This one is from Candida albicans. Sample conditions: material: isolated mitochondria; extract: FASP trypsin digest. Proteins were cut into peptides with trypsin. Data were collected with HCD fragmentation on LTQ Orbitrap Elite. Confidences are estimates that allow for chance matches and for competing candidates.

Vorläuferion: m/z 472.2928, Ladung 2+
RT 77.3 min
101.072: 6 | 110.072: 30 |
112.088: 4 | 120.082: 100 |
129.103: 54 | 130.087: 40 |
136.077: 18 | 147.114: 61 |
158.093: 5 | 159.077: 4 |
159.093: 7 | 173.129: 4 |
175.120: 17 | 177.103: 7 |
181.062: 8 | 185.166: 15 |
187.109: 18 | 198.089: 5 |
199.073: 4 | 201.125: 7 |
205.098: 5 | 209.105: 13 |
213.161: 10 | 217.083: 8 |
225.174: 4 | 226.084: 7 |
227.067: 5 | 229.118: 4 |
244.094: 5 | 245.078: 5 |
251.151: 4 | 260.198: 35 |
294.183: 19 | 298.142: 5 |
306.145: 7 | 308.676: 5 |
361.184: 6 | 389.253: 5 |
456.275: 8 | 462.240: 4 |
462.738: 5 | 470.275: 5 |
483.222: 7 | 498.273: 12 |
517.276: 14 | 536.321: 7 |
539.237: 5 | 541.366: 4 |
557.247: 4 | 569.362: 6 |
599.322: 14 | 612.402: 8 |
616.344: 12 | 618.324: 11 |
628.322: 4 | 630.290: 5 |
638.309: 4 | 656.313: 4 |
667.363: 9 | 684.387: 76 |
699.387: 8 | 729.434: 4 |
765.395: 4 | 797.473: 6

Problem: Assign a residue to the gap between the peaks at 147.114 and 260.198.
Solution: Measured gap 113.084 versus residue mass 113.084: a match to leucine or isoleucine (L/I).

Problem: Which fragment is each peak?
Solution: 112.088 is immonium R-NH3; 129.103 is y1-H2O; 130.087 is y1-NH3; 147.114 is y1; 159.093 is immonium W; 260.198 is y2; 456.275 is b3; 541.366 is a4; 569.362 is b4; 667.363 is b5-NH3; 684.387 is b5; 797.473 is b6

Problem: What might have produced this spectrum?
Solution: RLWIDLK
Probability: 95%
Next best: none

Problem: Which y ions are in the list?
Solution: y1 and y2.